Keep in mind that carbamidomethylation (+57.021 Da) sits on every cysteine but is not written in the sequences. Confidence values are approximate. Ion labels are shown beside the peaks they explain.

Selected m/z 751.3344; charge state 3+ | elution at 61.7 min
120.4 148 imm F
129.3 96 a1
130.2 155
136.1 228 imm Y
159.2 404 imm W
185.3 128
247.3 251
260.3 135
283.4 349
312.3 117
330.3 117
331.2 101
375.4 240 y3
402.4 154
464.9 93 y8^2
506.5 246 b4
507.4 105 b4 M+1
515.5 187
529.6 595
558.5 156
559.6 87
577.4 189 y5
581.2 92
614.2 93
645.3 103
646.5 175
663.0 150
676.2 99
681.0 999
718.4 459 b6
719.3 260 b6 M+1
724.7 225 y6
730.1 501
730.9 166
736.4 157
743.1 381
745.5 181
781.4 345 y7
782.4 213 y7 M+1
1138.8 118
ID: RGEYPDYQQWM(ox)GFSDSIR with an M+1 precursor
Match confidence: tentative, 50%
Lower-ranked matches: RGEYPDYQQ(deam)WM(ox)GFSDSIR [doubtful, 15%]; RGEYPDYQ(deam)QWM(ox)GFSDSIR [doubtful, 10%]
Neutral mass: 2250.981 Da (M+1 peak)

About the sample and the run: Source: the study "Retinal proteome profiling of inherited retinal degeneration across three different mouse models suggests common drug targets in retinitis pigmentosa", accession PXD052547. The origin of the sample is Mus musculus. Sample details: material: retina; genotype: RhoP23H/WT heterozygous; health: retinitis pigmentosa model (autosomal dominant). Proteins were digested with trypsin. The peptide ions were fragmented by HCD; the mass spectrometer was Orbitrap Fusion Lumos. Expect fragment mass errors of up to 0.5 m/z.